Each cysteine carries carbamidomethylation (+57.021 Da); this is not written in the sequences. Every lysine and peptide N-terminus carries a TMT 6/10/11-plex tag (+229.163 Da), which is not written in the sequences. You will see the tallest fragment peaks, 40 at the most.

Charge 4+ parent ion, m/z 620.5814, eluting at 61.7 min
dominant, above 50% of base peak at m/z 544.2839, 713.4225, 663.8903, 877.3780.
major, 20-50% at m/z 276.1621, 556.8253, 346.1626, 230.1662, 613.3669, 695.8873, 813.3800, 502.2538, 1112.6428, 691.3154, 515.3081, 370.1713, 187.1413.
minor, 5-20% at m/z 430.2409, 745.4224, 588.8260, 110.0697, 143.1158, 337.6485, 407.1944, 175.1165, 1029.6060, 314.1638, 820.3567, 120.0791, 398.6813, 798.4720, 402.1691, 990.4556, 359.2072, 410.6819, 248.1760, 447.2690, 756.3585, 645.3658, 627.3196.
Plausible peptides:
1) EANM[+15.9949]EGIVTIM[+15.9949]GLKPETR - 0.99
Modifications: oxidation on M4 and oxidation on M11
Molecular formula: C100[13C]8H185N25[15N]2O34S2
Error: -10.6 ppm
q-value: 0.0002
Protein match: Neural cell adhesion molecule 1 (Ncam1, P13595)
Residues: 555-572
Species: Mus musculus
Precursor neutral mass: 2478.296 Da
Order taken from the database: G12-K14, P15-E16
Fragment assignments:
175.1165: y(1)
230.1662: intact tag
276.1621: y(2)
359.2072: b(1)
430.2409: b(2)
502.2538: y(4)
515.3081: y(7) 2+
544.2839: b(3)
556.8253: y(8)-CH4SO 2+
588.8260: y(8) 2+
613.3669: y(9)-CH4SO 2+
627.3196: b(4)-CH4SO
645.3658: y(9) 2+
663.8903: y(10)-CH4SO 2+
691.3154: b(4)
695.8873: y(10) 2+
713.4225: y(11)-CH4SO 2+
745.4224: y(11) 2+
756.3585: b(5)-CH4SO
813.3800: b(6)-CH4SO
820.3567: b(5)
877.3780: b(6)
990.4556: b(7)
1029.6060: y(7)
1112.6428: y(8)-CH4SO

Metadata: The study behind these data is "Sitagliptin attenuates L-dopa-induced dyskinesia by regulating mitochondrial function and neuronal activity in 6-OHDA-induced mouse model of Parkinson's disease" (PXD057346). The sample comes from Mus musculus. Conditions of this sample: run type: fraction series; material: striatum; mixed conditions: vehicle + L-dopa and sitagliptin + L-dopa; fraction: fraction 05. Cleavage enzyme: trypsin. Fragmentation was carried out by HCD, with Orbitrap Exploris 240 as the instrument.